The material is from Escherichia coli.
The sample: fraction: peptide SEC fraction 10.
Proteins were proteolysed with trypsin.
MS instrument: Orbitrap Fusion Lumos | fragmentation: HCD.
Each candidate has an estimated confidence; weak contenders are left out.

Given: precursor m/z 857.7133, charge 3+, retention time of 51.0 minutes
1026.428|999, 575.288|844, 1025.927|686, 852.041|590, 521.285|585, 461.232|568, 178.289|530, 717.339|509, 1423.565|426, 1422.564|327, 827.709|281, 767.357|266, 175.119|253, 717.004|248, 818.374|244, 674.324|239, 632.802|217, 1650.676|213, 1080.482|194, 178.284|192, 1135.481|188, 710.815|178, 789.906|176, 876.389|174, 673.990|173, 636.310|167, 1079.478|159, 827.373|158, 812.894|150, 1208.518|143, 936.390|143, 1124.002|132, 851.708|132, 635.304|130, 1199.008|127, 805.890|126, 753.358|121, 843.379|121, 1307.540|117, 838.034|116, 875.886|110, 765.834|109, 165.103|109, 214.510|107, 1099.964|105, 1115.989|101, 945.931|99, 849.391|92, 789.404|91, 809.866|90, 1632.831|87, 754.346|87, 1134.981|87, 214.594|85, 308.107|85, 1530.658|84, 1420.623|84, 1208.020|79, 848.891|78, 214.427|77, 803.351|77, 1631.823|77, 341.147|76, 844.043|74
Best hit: FC(+57.02)DELRDQNEDIDREDFAQR [confident, 99%]
PTMs: carbamidomethylation on C2; Intensity explained: 62%; Bonds covered: 12 of 19; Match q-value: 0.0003; Source protein: Recombination-associated protein RdgC (rdgC, Q8XEA1); Neutral mass: 2570.118 Da; Order taken from the database: F1-C2, E4-R6, N9-E10, I12-D13, R14-E15, F17-A18
Fragment matches: b_16(2+)+i 1026.428 | y_9(2+) 575.288 | b_16(2+) 1025.927 | p-NH3(3+) 852.041 | y_4 521.285 | y_7(2+) 461.232 | y_17(3+)+i 717.339 | b_11+i 1423.565 | b_11 1422.564 | y_1 175.119 | y_17(3+) 717.004 | y_13(2+) 818.374 | y_10(2+) 632.802 | b_13 1650.676 | b_18(2+)+i 1135.481 | y_14(2+)+i 876.389 | y_5 636.310 | b_7 936.390 | y_18-NH3(2+) 1124.002 | p-H2O(3+) 851.708 | b_19(2+) 1199.008 | b_10 1307.540 | y_14(2+) 875.886 | y_13-NH3(2+) 809.866 | y_12(2+) 754.346 | b_18(2+) 1134.981 | b_2 308.107 | b_6-H2O 803.351